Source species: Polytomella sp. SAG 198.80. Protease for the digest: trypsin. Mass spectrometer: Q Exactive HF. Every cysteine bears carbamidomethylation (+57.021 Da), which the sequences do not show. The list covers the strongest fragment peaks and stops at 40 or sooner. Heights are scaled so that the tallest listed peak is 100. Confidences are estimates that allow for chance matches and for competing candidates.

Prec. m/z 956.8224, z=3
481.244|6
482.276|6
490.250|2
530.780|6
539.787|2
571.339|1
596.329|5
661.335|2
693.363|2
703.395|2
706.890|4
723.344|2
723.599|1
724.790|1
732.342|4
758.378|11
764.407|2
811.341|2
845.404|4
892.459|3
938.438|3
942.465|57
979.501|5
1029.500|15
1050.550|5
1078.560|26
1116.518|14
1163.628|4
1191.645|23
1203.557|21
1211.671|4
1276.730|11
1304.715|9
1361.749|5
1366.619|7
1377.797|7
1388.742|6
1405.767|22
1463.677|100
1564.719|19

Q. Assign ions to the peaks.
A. 661.34 [y6], 758.38 [y7], 845.40 [y8], 942.47 [y9], 1029.50 [y10], 1116.52 [y11], 1203.56 [y12], 1366.62 [y13], 1463.68 [y14], 732.34 [y14^2+], 1564.72 [y15], 482.28 [b4], 693.36 [b6], 764.41 [b7], 892.46 [b8], 979.50 [b9], 490.25 [b9^2+], 1078.56 [b10], 539.79 [b10^2+], 1191.65 [b11], 596.33 [b11^2+], 1304.72 [b12], 1405.77 [b13], 703.40 [b13^2+], 723.34 [y14-H2O^2+], 481.24 [b9-H2O^2+], 530.78 [b10-H2O^2+], 1388.74 [b13-NH3], 1276.73 [a12]

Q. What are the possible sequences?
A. LRPDPNAQSVILTPYSSSPSPSSSQPR, high